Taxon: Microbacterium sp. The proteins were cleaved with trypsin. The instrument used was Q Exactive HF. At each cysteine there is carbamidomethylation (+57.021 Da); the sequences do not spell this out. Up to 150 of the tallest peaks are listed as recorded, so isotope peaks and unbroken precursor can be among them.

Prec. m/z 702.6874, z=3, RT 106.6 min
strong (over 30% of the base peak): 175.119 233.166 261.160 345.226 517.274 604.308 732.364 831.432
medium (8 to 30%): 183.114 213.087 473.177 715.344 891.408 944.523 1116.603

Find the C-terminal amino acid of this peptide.
R (arginine).

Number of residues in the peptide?
20 amino acid residues.

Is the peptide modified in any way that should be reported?
No, there is none to report.

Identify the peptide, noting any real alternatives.
* FLSPDMEAVTALVQSGDVAR (0.99)

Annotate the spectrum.
175.119 is y1 | 213.087 is int PD | 233.166 is a2 | 261.160 is b2 | 345.226 is y3 | 517.274 is y5 | 604.308 is y6 | 715.344 is y7-NH3 | 732.364 is y7 | 831.432 is y8 | 944.523 is y9 | 1116.603 is y11

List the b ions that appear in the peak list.
b2.

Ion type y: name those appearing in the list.
y1, y3, y5, y6, y7, y8, y9 and y11.

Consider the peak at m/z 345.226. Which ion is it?
It is y3 at m/z 345.226: the last 3 residues (VAR), charge 1+.